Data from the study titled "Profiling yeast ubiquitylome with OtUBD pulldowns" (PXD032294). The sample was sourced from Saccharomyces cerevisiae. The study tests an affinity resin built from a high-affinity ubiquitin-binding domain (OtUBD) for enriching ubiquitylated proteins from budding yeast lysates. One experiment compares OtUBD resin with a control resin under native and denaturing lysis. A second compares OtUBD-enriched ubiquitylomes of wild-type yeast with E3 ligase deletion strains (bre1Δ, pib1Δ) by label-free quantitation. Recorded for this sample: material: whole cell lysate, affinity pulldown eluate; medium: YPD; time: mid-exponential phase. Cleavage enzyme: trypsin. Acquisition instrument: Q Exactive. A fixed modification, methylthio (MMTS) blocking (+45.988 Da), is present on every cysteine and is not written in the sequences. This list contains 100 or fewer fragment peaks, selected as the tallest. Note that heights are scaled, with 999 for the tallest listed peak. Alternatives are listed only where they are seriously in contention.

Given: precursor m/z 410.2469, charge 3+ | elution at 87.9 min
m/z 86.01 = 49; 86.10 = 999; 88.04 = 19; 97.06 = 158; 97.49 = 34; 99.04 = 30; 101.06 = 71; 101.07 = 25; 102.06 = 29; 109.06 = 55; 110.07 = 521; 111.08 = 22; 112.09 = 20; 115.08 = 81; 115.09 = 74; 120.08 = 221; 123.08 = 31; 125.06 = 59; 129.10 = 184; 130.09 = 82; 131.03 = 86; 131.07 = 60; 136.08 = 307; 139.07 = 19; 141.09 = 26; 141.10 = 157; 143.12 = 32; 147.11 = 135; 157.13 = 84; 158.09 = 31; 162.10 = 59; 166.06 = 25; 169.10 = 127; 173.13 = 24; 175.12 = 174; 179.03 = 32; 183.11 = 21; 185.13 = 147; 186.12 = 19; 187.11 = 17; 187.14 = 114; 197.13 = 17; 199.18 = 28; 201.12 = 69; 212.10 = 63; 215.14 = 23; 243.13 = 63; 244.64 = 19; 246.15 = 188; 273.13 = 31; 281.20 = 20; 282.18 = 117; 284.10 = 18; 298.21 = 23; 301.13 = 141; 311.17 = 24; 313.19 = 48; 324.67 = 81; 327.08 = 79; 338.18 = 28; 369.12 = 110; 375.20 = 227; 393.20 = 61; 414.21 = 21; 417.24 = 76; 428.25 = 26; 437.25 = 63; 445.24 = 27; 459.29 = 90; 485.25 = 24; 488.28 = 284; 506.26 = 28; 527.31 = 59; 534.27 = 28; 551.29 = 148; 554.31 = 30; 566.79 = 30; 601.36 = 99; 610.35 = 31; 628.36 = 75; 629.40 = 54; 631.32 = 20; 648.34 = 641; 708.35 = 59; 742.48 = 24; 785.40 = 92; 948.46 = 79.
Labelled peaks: y1 = 175.12; y2 = 246.15; y3 = 375.20; y4 = 488.28; y4 2+ = 244.64; y5 = 601.36; b2 = 186.12; b4 = 428.25; b5 = 527.31; b6 = 628.36; y1-NH3 = 158.09; b2-NH3 = 169.10; b3-H2O = 281.20; b3-NH3 = 282.18; b3-H2O 2+ = 141.10; b6-H2O = 610.35; Imm-L/I = 86.10; Imm-E = 102.06; Imm-R-NH3 = 112.09
Possible peptides:
1) GKLEVTIIEAR (confidence 99%)
Modifications: none | Formula: C54H97N15O17 | Calculated monoisotopic mass: 1227.7187 Da | Precursor mass error: +0.1 ppm | Intensity explained: 34% | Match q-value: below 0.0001 | Source protein: Serine/threonine-protein kinase SCH9 (SCH9, P11792) | Species: Saccharomyces cerevisiae | Observed mass: 1227.719 Da | Residues whose order the peaks leave open: G1-K2, L3-E4